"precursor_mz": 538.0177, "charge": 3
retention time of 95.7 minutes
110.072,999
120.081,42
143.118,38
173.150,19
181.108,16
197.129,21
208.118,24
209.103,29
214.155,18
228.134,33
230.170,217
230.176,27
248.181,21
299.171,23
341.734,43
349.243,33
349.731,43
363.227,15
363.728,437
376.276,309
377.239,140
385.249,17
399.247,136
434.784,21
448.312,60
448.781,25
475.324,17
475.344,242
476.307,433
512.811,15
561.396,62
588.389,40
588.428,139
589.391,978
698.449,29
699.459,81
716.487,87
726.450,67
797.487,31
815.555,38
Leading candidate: (tmt)-FVLHAVQLVK(tmt)
Posterior probability: 99%
Mods: a TMT 6/10/11-plex tag on the N-terminus and a TMT 6/10/11-plex tag on K10 | Monoisotopic mass: 1611.0278 Da | Precursor mass error: +2.2 ppm | Cleavages seen: 9 of 9 | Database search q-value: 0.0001 | Organism: Homo sapiens | Neutral mass: 1611.031 Da
Fragment annotation: 110.072 H immonium, 120.081 F immonium, 181.108 internal HA-CO, 209.103 internal HA, 228.134 internal VQ, 230.170 tag ion, 299.171 internal AVQ, 349.243 a1, 363.728 b4 2+, 376.276 y1, 377.239 b1, 399.247 b5 2+, 448.312 a2, 448.781 b6 2+, 475.344 y2, 476.307 b2, 512.811 b7 2+, 561.396 a3, 588.428 y3, 589.391 b3, 699.459 y4-NH3, 716.487 y4, 726.450 b4, 797.487 b5, 815.555 y5

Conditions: The sample was taken from Homo sapiens. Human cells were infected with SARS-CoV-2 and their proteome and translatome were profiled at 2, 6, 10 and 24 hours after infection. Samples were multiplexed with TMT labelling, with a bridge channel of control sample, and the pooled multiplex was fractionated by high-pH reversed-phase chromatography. Recorded for this sample: run type: fraction series; material: cells; fraction: 8. Protease: trypsin. Which instrument and fragmentation? Q Exactive HF and HCD.